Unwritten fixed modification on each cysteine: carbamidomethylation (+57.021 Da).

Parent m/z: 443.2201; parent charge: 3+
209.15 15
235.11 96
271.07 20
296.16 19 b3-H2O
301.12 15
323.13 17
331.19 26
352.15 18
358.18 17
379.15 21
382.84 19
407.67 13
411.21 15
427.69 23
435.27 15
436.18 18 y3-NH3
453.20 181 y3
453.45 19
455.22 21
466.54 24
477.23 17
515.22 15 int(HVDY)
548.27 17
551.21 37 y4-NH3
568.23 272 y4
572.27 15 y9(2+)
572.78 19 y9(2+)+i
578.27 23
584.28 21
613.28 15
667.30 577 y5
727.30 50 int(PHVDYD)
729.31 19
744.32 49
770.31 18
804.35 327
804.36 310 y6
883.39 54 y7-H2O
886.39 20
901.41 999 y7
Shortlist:
1) LAEIPHVDYDR (near certain, 99%)
Modified residues: none | Mass error: -13.8 ppm | Precursor neutral mass: 1326.638 Da | Residues the ladder does not order: L1-A2, E3-I4, Y9-R11

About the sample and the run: Digestion was done with trypsin.